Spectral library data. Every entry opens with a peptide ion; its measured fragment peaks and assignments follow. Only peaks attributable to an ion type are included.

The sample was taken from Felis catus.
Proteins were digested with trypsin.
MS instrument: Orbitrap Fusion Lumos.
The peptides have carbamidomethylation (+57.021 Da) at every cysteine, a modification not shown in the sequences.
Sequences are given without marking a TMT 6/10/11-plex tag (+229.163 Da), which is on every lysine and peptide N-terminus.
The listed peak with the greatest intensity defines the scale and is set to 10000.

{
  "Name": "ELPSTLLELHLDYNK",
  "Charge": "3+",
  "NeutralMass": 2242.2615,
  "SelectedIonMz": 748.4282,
  "data": [[110.0708, 5272, "imm H"], [136.0753, 1710, "imm Y"], [230.1695, 10000, "cleaved tag"], [359.2127, 2491, "b(1)"], [376.2750, 9684, "y(1)"], [472.2960, 3324, "b(2)"], [509.7796, 3661, "y(6)++"], [653.3818, 5999, "y(3)"], [739.4177, 2164, "b(5)-H2O"], [757.4276, 2848, "b(5)"], [768.4078, 8011, "y(4)"], [795.9435, 1791, "b(12)++"], [870.5112, 4113, "b(6)"], [881.4901, 5101, "y(5)"], [983.5955, 1698, "b(7)"], [1018.5513, 3155, "y(6)"], [1112.6377, 5697, "b(8)"], [1225.7202, 4842, "b(9)"]]
}
Confidence: 0.99